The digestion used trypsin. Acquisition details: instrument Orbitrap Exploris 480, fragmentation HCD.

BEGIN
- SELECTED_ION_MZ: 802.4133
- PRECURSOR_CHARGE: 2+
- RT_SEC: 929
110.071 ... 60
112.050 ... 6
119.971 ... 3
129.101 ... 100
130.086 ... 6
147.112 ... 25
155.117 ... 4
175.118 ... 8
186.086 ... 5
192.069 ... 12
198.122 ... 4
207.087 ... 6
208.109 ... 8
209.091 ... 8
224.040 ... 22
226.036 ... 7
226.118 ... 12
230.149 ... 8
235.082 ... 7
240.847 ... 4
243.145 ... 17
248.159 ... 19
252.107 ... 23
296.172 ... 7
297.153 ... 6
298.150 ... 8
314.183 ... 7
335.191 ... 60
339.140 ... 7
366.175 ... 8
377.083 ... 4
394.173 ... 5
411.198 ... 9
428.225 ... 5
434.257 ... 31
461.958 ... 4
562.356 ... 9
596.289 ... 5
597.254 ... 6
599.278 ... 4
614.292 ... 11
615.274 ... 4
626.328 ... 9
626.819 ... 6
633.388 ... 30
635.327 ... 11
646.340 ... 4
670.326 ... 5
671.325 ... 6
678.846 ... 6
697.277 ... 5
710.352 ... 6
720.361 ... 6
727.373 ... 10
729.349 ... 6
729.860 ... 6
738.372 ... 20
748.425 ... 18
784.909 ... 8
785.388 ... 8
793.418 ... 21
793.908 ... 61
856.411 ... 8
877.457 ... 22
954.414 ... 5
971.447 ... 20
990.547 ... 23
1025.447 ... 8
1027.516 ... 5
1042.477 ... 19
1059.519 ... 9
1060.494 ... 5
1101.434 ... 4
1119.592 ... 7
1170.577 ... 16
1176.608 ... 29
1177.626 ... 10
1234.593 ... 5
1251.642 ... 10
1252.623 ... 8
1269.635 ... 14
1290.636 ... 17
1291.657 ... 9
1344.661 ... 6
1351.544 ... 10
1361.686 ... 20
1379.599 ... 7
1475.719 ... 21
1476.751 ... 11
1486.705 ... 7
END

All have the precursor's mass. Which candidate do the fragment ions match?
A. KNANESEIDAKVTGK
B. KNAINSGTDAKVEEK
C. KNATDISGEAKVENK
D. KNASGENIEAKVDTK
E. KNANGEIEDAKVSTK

Pick E, KNANGEIEDAKVSTK. Matched b and y ion counts: 9 for A, 7 for B, 7 for C, 9 for D and 27 for E.

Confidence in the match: almost certain, 99%
Fragment assignments: 129.101 -> y1-H2O | 793.908 -> precursor-NH3++ | 335.191 -> y3 | 434.257 -> y4 | 633.388 -> y6 | 1176.608 -> y11 | 147.112 -> y1 | 990.547 -> y9 | 877.457 -> y8 | 1475.719 -> y14 | 793.418 -> precursor-H2O++ | 738.372 -> y14++ | 1361.686 -> y13 | 971.447 -> b9 | 1042.477 -> b10 | 248.159 -> y2 | 748.425 -> y7 | 243.145 -> b2 | 1290.636 -> y12 | 1170.577 -> b11 | 1269.635 -> b12 | 226.118 -> b2-NH3 | 614.292 -> b6 | 635.327 -> b12++ | 1251.642 -> b12-H2O | 727.373 -> b7 | 411.198 -> b4-NH3 | 562.356 -> y5 | 626.328 -> b12-H2O++ | 856.411 -> b8 | 230.149 -> y2-H2O | 1025.447 -> b10-NH3 | 1252.623 -> b12-NH3 | 314.183 -> b3 | 1119.592 -> y10 | 296.172 -> b3-H2O | 626.819 -> b12-NH3++ | 729.860 -> y14-NH3++ | 678.846 -> b13++ | 1344.661 -> y13-NH3 | 720.361 -> b14-H2O++ | 297.153 -> b3-NH3 | 710.352 -> b7-NH3 | 597.254 -> b6-NH3 | 130.086 -> y1-NH3 | 428.225 -> b4 | 186.086 -> internal NA | 670.326 -> b13-NH3++ | 596.289 -> b6-H2O | 954.414 -> b9-NH3